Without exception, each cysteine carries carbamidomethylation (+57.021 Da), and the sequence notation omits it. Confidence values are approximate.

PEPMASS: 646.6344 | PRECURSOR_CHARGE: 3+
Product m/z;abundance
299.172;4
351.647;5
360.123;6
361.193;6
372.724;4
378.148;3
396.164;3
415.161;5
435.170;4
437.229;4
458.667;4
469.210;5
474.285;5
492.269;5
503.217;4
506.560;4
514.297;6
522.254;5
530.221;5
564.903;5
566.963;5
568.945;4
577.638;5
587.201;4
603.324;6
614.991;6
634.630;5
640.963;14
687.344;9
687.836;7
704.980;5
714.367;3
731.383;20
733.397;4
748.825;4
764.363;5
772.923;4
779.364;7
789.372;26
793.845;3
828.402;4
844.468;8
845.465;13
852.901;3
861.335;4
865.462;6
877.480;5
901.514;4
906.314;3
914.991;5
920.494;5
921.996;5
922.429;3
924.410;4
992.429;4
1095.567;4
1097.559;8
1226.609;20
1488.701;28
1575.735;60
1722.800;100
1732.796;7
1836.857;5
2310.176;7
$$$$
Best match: TNFSDFMNHLQELWR (99%)
Formula: C87H124N24O25S; Precursor mass error: -3.9 ppm; Bond coverage: 12 of 14; Taxon: Mus musculus; Order not fixed by the main ion series: N8-H9, W14-R15
Ions assigned:
y2 361.193
y3 474.285
int FMNH 530.221
y4 603.324
parent-NH3+++ 640.963
y10++ 687.344
y5 731.383
y12-H2O++ 779.364
y6 844.468
y13-H2O++ 852.901
y8 1095.567
y9 1226.609
y11 1488.701
y12 1575.735
y13 1722.800
y14 1836.857

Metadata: Material from Mus musculus was analysed. Sample details: treatment: proximity-dependent biotinylation of Lima1 interactors; extract: anti-biotin antibody enrichment of biotinylated peptides. The protease used was trypsin. The peptides were measured on timsTOF Pro. The software merged each recognised isotope cluster into one peak at charge 1.